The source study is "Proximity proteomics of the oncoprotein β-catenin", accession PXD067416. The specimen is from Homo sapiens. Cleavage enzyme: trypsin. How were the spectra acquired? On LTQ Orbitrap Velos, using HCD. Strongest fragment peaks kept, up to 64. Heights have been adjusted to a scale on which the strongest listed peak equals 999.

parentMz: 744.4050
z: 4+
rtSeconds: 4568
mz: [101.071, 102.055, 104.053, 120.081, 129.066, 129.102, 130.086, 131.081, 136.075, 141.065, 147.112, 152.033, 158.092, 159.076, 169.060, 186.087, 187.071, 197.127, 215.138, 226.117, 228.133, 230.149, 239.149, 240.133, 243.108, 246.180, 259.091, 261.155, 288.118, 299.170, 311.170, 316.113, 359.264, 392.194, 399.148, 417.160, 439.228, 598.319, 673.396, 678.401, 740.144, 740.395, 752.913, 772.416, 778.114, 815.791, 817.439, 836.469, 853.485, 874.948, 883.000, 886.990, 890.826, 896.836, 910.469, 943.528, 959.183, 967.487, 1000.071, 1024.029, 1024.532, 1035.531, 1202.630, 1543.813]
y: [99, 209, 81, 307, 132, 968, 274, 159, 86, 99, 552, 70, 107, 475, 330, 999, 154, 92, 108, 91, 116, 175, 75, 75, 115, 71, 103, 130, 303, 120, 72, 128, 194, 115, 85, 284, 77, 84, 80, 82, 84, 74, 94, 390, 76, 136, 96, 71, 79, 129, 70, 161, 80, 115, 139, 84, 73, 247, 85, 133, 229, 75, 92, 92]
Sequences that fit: {"TGEEINFGKLITKPSEGTTLRVEDLVK": "very likely, 90%"}
Monoisotopic mass: 2973.6023 Da
Source protein: Double-strand break repair protein MRE11 (MRE11, P49959)
Residues: 408-434
Organism: Homo sapiens
Precursor neutral mass: 2973.591 Da
Order not shown by the fragments: T1-G2, N6-K9, P14-D24
Peak identities: y1+ (147.112) | y2+ (246.180) | y3+ (359.264) | y14+ (1543.813) | y14++ (772.416) | y15++ (836.469) | y16++ (886.990) | y17++ (943.528) | y18++ (1000.071) | y22+++ (815.791) | y23+++ (853.485) | b2+ (159.076) | b3+ (288.118) | b4+ (417.160) | b11+ (1202.630) | y1-H2O+ (129.102) | y1-NH3+ (130.086) | b2-H2O+ (141.065) | b4-H2O+ (399.148) | a2+ (131.081) | prec-NH3++++ (740.144) | int(GEE) (316.113) | imm. E (102.055) | imm. F (120.081) | prec-NH3++++ isotope (740.395)